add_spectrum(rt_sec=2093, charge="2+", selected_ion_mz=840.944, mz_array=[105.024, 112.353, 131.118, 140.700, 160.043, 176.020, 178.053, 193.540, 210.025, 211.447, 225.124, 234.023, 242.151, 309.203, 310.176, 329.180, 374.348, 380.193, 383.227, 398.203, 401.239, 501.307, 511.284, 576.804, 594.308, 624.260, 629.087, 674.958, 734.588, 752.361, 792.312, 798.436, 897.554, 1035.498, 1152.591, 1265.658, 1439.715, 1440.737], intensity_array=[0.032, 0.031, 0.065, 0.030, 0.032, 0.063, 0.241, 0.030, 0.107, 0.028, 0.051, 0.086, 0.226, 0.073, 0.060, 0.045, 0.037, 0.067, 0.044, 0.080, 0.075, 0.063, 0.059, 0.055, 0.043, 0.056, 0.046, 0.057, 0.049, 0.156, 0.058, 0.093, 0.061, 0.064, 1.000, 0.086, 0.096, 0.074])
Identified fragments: 225.124 b(2)-NH3, 242.151 b(2), 329.180 b(3), 383.227 y(4)-H2O, 398.203 b(4)-H2O, 401.239 y(4), 511.284 b(5)-H2O, 576.804 y(12)^2, 798.436 y(8), 1152.591 y(12), 1265.658 y(13), 1439.715 y(15)
Potential peptides:
#1 LQSSLPGAEGPDKPSVV, probability 0.90
Calculated monoisotopic mass: 1679.8730 Da; Share of listed intensity explained: 53%; Bond coverage: 6 of 16; Source protein: Peptidase inhibitor 16 (PI16, Q6UXB8); Position in protein: 418-434; Organism: Homo sapiens; Order not fixed by the main ion series: L1-Q2, P6-E9, G10-K13, P14-V17

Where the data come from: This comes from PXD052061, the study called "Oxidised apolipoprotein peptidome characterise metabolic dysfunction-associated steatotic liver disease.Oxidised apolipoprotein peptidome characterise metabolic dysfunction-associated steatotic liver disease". The biological material was derived from Homo sapiens. Sample conditions: material: serum. Which protease was used? None; the peptides were measured undigested. Instrument | Q Exactive.